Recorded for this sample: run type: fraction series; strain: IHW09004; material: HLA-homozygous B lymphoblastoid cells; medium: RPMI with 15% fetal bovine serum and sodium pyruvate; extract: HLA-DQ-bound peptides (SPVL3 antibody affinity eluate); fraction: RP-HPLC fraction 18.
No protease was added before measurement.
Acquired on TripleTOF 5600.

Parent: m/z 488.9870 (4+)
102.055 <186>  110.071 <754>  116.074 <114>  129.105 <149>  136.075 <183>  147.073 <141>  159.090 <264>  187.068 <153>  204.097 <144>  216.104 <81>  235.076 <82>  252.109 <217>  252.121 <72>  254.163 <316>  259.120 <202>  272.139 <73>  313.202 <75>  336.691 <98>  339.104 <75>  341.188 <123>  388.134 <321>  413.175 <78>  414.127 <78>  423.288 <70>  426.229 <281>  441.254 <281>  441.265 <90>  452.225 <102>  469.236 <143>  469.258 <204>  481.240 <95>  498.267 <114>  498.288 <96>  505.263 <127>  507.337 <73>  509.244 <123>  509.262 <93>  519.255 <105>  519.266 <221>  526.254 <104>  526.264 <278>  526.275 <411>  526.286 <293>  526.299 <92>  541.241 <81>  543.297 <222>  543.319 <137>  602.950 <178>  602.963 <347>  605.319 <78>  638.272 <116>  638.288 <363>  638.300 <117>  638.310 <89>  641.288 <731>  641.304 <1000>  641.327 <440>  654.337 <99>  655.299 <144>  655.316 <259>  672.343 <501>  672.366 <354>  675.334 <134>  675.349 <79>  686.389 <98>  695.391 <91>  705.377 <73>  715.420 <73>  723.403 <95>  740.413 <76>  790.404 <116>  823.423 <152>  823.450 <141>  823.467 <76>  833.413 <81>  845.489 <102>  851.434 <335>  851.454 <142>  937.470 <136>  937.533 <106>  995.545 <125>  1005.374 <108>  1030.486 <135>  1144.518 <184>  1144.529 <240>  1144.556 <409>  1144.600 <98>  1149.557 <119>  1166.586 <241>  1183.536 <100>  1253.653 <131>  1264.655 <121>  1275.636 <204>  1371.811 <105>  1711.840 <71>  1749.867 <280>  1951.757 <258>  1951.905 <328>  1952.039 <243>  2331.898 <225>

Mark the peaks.
ion	m/z
y1	147.073
y2	204.097
y6	672.343
y14++	851.434
b2	252.109
b4	509.262
b6	723.403
b7	851.454
b7++	426.229
b8++	519.266
b9	1166.586
b10++	641.304
b14	1749.867
b15+++	602.963
y2-NH3	187.068
y6-H2O	654.337
y6-NH3	655.316
b2-NH3	235.076
b5-NH3	605.319
b6-H2O	705.377
b7-H2O	833.413
b9-NH3	1149.557
a6	695.391
a7	823.450
PRSQ internal	469.258
PRSQG internal	526.275
Imm-E	102.055
Imm-H	110.071
Imm-W	159.090

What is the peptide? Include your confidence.
HNTRITQWEDPRSQGQ
Conf.: 99%

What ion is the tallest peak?
The identity of the m/z 641.304 peak is b10++: the first 10 residues (HNTRITQWED), charge 2+.

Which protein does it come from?
E3 ubiquitin-protein ligase Itchy homolog (ITCH, Q96J02), residues 459 to 474.